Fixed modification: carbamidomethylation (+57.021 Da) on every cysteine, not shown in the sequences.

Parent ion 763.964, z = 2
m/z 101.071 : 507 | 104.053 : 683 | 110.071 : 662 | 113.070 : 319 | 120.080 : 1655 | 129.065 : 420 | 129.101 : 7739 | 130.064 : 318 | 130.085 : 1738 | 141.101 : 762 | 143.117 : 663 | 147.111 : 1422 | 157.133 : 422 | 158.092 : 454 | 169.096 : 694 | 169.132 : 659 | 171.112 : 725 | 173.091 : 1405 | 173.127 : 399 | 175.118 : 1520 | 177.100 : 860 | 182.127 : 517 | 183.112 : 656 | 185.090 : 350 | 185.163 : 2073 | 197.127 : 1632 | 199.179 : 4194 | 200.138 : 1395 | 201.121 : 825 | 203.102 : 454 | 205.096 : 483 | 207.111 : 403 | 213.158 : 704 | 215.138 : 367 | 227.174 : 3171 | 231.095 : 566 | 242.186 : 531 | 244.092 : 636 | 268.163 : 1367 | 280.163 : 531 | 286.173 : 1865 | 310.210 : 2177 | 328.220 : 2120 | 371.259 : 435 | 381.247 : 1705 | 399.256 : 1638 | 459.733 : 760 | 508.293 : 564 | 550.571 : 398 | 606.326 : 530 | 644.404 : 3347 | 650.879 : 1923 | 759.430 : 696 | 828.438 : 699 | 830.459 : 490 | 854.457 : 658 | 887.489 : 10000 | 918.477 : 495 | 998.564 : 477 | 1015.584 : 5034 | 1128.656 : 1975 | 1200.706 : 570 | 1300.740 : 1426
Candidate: LLTALKGADLVLGSR (confidence 99%)
Calculated mass: 1525.9192 Da
Matched intensity: 66%
Cleavages seen: 9 of 14
Protein match: Glycosyl transferase (SCO1423, Q9RKY2)
Species: Streptomyces coelicolor
Neutral mass: 1525.913 Da
Order not fixed by the main ion series: L10-S14
What each peak is: 101.071 int(GA-CO), 129.065 int(GA), 143.117 int(LG-CO), 158.092 y1-NH3, 171.112 int(LG), 173.091 int(TA), 175.118 y1, 185.163 int(LV-CO), 197.127 int(LT-H2O), 199.179 a2, 213.158 int(LV), 215.138 int(LT), 227.174 b2, 242.186 int(LK), 244.092 int(GAD), 268.163 int(LTA-H2O), 286.173 int(LTA), 310.210 b3-H2O, 328.220 b3, 371.259 a4, 381.247 b4-H2O, 399.256 b4, 508.293 y10(2+), 644.404 y6, 650.879 y13(2+), 759.430 y7, 830.459 y8, 887.489 y9, 998.564 y10-NH3, 1015.584 y10, 1128.656 y11, 1300.740 y13

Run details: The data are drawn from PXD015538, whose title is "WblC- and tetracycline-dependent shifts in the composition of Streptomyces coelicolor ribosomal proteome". The sample was prepared from Streptomyces coelicolor A3(2). Conditions of this sample: strain: A3(2); material: 70S ribosome fraction; genotype: wild type; treatment: untreated. The proteins underwent trypsin digestion. Measured on Q Exactive (HCD).